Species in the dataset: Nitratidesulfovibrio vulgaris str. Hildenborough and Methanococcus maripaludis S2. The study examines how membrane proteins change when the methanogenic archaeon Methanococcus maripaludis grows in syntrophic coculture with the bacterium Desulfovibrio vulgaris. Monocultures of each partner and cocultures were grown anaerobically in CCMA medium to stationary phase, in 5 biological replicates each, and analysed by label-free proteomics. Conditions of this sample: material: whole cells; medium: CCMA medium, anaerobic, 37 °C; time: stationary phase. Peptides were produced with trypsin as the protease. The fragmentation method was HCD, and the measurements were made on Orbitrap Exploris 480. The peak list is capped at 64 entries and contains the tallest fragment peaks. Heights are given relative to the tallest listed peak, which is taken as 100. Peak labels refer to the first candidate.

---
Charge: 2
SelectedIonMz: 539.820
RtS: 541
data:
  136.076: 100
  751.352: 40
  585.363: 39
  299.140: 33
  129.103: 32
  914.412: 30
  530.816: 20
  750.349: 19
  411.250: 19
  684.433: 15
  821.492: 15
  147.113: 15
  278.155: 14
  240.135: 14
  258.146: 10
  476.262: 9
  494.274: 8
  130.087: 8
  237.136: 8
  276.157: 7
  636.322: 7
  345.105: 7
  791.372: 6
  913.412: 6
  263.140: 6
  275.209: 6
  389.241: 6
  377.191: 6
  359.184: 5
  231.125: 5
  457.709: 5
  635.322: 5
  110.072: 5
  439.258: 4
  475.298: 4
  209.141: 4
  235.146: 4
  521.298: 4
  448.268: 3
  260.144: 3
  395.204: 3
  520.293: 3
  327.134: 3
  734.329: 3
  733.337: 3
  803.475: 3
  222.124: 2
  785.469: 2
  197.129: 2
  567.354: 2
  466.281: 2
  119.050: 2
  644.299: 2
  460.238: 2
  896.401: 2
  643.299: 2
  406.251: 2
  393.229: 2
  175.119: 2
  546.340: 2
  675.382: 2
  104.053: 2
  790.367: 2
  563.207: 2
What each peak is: {"y1 +K": 147.11, "y2 +E": 276.16, "y3 +I": 389.24, "y5 +PV": 585.36, "y6 +V": 684.43, "y7 +H": 821.49, "y7²⁺": 411.25, "y8²⁺ +K": 475.30, "b2 +EK": 258.15, "b3 +H": 395.20, "b4 +V": 494.27, "b7 +PVI": 803.48, "y1-H2O": 129.10, "y1-NH3": 130.09, "y5-H2O": 567.35, "b2-H2O": 240.14, "b3-H2O": 377.19, "b4-H2O": 476.26, "b7-H2O": 785.47, "a4": 466.28, "p-H2O²⁺": 530.82, "internal-PVIE": 439.26, "Imm-H": 110.07}
Candidate: EKHVPVIEK [0.99]
Chemical formula: C49H83N13O14; Theoretical neutral mass: 1077.6182 Da; Explained intensity: 41%; From protein: Desulfoferrodoxin (dfx, P20418); Position in protein: 47-55; Species: Nitratidesulfovibrio vulgaris; Measured neutral mass: 1077.625 Da
Likely also present: YYDDNMKK, charge 2, m/z 538.74; its peaks: y2 275.21, b2 327.13, y3 406.25, y4 520.29, y5 635.32, y6 750.35, y7 913.41